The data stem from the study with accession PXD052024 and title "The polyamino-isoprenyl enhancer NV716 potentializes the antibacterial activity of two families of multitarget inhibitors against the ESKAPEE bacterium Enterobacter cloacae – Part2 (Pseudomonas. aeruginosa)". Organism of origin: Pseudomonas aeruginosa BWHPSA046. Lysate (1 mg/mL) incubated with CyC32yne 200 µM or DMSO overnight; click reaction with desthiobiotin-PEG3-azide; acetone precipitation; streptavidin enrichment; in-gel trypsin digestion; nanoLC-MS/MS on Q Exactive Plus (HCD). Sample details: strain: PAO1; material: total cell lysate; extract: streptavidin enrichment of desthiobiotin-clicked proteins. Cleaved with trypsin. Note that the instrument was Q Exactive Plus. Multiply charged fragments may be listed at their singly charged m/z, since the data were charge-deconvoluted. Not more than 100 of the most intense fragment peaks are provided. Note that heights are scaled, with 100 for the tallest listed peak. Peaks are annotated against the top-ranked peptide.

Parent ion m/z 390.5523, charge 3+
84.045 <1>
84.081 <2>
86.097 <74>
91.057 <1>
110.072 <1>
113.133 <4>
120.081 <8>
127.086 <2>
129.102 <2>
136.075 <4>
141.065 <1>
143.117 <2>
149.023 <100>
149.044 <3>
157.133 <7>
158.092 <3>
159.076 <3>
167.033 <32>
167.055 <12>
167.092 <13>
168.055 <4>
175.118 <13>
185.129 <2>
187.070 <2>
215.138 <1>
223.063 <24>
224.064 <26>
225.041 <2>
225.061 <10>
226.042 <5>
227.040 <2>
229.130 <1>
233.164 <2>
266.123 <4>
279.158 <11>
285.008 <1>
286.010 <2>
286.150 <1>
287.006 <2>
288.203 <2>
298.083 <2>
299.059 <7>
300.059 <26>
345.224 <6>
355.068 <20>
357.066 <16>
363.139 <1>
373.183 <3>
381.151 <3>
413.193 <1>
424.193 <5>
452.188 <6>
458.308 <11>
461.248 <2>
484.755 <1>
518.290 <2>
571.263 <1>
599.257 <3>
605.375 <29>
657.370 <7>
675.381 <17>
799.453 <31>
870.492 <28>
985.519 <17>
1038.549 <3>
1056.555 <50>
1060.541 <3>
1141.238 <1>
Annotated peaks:
175.118 y1 +R
288.203 y2 +I
345.224 y3 +G
458.308 y4 +I
605.375 y5 +F
799.453 y6 +H[Carbamidomethyl]
870.492 y7 +A
985.519 y8 +D
1056.555 y9 +A
185.129 b2 +IA
158.092 y1-17
484.755 y8-17(2+)
1038.549 y9-18
157.133 a2
159.076 internal AD-28
187.070 internal AD
266.123 internal AH[Carbamidomethyl]
381.151 internal DAH[Carbamidomethyl]
413.193 internal AH[Carbamidomethyl]F
452.188 internal ADAH[Carbamidomethyl]
86.097 Imm-L/I
110.072 Imm-H
120.081 Imm-F
Best candidate: IADAH[Carbamidomethyl]FIGIR 90%
Molecular formula: C53H84N16O14
Theoretical neutral mass: 1168.6353 Da
Backbone bonds with an ion: 9 of 9
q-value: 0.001
Species: Pseudomonas aeruginosa
Neutral mass: 1168.635 Da
Order not fixed by the main ion series: none